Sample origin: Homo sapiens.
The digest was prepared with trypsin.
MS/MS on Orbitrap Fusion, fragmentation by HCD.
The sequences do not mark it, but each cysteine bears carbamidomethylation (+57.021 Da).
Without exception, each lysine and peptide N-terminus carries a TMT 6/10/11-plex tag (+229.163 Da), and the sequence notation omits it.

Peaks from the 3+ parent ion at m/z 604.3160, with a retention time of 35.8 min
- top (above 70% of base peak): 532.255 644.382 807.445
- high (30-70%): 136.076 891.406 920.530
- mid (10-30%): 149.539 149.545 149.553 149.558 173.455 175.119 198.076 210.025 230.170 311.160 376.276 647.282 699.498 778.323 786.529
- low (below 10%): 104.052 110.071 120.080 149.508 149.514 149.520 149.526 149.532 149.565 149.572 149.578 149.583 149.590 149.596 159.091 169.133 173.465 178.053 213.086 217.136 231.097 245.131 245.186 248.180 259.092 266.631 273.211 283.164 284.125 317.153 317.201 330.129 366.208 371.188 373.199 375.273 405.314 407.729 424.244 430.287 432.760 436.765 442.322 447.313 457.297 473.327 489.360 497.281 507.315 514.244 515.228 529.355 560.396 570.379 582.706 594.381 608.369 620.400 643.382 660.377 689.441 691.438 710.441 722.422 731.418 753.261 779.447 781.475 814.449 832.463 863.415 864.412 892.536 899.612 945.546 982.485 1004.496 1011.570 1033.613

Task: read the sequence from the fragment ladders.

The precursor ion at m/z 604.3160 carries charge 3+, so its neutral mass is 1809.926 Da.

y series, C-terminal residue first, counted from water plus a proton (19.018):
y1 175.119: +156.101 = R
y ion 532.255: +357.136 = unidentified residues
y ion 647.282: +115.027 = D
y ion 778.323: +131.041 = M
y ion 891.406: +113.083 = L/I
y ion 1004.496: +113.090 = L/I
Step from the final y ion to the whole peptide (MH+): 806.44 = unidentified residues

The b-ion series, read from the N-terminus, with a start of 1.007 (one proton):
b1 317.201: +316.194 = S with the terminal +229.16
b2 430.287: +113.086 = L/I
b3 529.355: +99.068 = V
b4 644.382: +115.027 = D
b5 807.445: +163.063 = Y
b6 920.530: +113.085 = L/I
b7 1033.613: +113.083 = L/I

Partial sequence: SLVDYLLMD[gap 357.136]R. Each L may be isoleucine.

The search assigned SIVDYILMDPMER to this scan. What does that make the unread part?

- PME: calculated 357.136, observed 357.136
Total: 1809.921 Da calculated, 1809.926 Da from the precursor.

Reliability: 99%
Fragment ions: imm M 104.052; imm Y 136.076; y1 175.119; DP internal 213.086; LM-CO internal 217.136; tag ion 230.170; LM internal 245.131; y4(2+) 266.631; b1 317.201; b2 430.287; y4-H2O 514.244; y4-NH3 515.228; b3 529.355; y4 532.255; b4 644.382; y5 647.282; y6 778.323; a5 779.447; b5 807.445; y7 891.406; a6 892.536; b6 920.530; y8 1004.496; b7 1033.613